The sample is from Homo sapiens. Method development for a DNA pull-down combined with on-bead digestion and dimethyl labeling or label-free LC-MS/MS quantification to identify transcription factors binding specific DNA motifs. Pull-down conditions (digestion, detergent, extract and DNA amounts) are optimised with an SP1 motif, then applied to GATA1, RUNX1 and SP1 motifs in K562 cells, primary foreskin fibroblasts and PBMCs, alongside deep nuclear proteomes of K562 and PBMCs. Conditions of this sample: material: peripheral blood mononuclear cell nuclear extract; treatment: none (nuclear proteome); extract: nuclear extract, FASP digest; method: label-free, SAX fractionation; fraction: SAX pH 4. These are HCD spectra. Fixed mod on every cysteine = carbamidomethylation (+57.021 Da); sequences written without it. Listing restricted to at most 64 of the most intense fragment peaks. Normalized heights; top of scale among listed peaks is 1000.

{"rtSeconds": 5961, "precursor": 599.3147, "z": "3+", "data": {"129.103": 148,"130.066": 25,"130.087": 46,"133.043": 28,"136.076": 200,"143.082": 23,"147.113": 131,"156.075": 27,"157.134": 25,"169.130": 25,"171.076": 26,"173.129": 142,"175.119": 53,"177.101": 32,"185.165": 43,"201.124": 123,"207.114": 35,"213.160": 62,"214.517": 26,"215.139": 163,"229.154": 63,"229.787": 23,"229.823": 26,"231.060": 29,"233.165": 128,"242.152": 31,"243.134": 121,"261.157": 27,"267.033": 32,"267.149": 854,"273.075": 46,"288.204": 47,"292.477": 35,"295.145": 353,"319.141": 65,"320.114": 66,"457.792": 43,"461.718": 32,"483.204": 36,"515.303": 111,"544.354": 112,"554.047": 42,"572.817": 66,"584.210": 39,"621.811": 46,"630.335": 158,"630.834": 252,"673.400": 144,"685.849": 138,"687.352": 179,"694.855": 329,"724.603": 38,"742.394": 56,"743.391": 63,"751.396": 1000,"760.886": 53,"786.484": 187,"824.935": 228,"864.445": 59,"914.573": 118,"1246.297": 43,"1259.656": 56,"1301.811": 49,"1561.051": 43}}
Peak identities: 751.40 y(12)(2+), 267.15 a(2), 295.15 b(2), 694.86 y(11)(2+), 824.94 y(13)(2+), 786.48 y(6), 215.14 int LE-28, 630.34 y(10)(2+), 129.10 y(1)-18, 673.40 y(5), 685.85 y(11)-18(2+), 147.11 y(1), 233.17 int FL-28, 243.13 int LE, 914.57 y(7), 544.35 y(4), 515.30 y(8)(2+), 572.82 y(9)(2+), 742.39 y(12)-18(2+), 1259.66 y(10), 130.09 y(1)-17, 457.79 y(7)(2+), 242.15 int QI, 231.06 int DD, 261.16 int FL
Candidate: FFLEDDDKLEQIRK
ID confidence: very strong
Chemical formula: C81H126N20O26; Theoretical neutral mass: 1794.9152 Da; Precursor error: +3.9 ppm; Explained intensity: 68%; Bonds covered: 11 of 13; Taxon: Homo sapiens; Order taken from the database: Q11-R13